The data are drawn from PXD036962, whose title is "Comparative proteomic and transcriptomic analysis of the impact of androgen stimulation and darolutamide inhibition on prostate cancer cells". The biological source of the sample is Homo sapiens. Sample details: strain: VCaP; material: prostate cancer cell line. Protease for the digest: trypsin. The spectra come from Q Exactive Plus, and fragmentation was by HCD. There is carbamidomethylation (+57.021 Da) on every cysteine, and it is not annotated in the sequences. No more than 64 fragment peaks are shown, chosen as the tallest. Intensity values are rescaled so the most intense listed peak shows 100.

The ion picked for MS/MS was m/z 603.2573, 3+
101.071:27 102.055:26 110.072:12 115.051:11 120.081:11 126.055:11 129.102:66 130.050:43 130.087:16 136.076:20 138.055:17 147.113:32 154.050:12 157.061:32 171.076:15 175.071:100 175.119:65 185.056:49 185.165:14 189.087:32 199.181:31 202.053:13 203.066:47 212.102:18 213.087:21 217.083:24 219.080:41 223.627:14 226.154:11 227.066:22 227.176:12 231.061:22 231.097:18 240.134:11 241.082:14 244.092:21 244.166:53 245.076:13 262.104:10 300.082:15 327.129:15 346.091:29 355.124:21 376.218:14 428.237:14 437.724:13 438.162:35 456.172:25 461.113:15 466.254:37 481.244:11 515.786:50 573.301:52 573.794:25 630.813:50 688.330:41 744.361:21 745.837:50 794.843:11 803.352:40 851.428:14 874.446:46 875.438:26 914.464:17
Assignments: y(1) = 175.119 | y(3)^2 = 223.627 | y(8)^2 = 466.254 | y(9)^2 = 515.786 | y(10)^2 = 573.301 | y(11)^2 = 630.813 | y(12)^2 = 688.330 | y(13)^2 = 745.837 | y(14)^2 = 803.352 | b(2) = 203.066 | y(3)-H2O = 428.237 | y(6)-NH3 = 744.361 | y(8)-NH3 = 914.464 | y(14)-NH3^2 = 794.843 | b(2)-H2O = 185.056 | b(3)-H2O = 300.082 | a(2) = 175.071 | DDD internal = 346.091 | DDDD internal = 461.113
Potential peptides:
1) DSDDDDDVAVTVDRDR [very high]
Precursor error: -0.2 ppm
Matched intensity: 42%
From protein: Syntaxin-1A (STX1A, Q16623)
Protein positions: 13-28
Measured neutral mass: 1806.750 Da
Order taken from the database: D1-S2, A9-D13, R14-D15